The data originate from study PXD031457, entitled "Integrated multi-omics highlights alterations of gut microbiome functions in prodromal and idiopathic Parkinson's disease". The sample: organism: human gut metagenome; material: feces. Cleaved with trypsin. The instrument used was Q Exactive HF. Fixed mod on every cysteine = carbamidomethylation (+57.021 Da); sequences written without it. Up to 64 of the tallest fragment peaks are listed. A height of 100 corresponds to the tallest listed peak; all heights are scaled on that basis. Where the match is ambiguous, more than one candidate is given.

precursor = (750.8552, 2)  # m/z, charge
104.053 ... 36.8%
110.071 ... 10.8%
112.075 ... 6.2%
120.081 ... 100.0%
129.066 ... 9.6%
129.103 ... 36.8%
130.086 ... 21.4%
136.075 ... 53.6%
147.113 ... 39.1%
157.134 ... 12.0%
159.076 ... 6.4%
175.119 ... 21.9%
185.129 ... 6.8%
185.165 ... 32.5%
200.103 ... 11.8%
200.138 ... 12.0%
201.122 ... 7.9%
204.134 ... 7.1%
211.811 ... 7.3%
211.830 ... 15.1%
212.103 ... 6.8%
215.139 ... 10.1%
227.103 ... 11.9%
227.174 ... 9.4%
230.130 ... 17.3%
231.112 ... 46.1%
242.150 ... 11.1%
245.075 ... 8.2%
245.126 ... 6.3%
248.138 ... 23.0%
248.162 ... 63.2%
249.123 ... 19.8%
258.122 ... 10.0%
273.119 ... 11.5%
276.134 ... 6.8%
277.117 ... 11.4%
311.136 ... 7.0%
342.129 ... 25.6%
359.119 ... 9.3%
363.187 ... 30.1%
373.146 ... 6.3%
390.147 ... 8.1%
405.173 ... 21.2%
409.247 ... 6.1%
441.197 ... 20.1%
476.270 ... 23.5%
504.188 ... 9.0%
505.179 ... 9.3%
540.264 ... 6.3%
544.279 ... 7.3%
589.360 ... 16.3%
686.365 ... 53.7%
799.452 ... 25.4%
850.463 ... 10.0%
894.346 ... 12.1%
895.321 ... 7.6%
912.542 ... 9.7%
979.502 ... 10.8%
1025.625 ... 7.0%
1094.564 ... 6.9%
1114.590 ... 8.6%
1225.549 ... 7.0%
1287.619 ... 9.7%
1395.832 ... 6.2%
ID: QFMDENFLLDTK
Est. probability: 99%
Alternative assignments: none
Modified residues: none
Elemental formula: C67H101N15O22S
Monoisotopic mass: 1499.6966 Da
Backbone bonds with an ion: 9 of 11
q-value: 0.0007
Ion assignments: 104.05 imm(M), 120.08 imm(F), 129.10 y1-H2O, 130.09 y1-NH3, 147.11 y1, 227.17 int(LL), 245.08 int(DE), 248.14 a2, 248.16 y2, 258.12 b2-H2O, 276.13 b2, 359.12 int(DEN), 363.19 y3, 390.15 b3-NH3, 476.27 y4, 504.19 b4-H2O, 505.18 b4-NH3, 589.36 y5, 850.46 y7, 894.35 b7-H2O, 895.32 b7-NH3, 979.50 y8, 1094.56 y9, 1225.55 y10
Looks chimeric with: FEQALILPEDVVK/2 at m/z 750.92, with 277.12 b2, 405.17 b3, 686.37 y6, 799.45 y7, 912.54 y8, 1025.63 y9